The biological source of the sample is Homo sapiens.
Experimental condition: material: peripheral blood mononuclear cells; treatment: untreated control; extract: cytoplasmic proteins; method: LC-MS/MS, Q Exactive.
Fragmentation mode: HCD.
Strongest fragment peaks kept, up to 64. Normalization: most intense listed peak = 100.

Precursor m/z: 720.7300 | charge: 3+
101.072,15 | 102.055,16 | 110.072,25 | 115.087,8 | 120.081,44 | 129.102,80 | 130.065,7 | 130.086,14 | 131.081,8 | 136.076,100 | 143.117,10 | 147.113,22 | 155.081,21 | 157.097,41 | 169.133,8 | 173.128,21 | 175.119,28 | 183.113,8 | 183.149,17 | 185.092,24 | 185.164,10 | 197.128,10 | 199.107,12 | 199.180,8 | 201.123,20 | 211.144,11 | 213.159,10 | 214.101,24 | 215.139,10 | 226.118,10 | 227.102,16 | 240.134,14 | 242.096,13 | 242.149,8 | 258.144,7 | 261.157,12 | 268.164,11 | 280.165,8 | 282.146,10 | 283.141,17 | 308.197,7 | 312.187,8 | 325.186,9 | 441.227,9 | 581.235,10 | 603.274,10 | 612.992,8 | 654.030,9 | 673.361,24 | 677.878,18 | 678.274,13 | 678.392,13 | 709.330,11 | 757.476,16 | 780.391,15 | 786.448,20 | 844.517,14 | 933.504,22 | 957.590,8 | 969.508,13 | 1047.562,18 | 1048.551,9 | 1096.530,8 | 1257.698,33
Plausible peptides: {"KQFASRSPPLNFLSSPVQR at M+1": "90%"}
Modifications: none | Monoisotopic mass: 2158.1647 Da | Explained intensity: 22% | Protein: Exportin-4 (XPO4, Q9C0E2) | Protein positions: 731-749 | Order not fixed by the main ion series: K1-S7, P9-L10, N11-F12, S14-Q18
What each peak is: 120.081 [b2-H2O++], 1257.698 [y11], 175.119 [y1], 673.361 [y6], 786.448 [y7], 1047.562 [y9], 677.878 [y12++], 101.072 [imm Q], 240.134 [b2-NH3], 282.146 [int. SPP], 325.186 [int. PLN], 308.197 [int. PPL]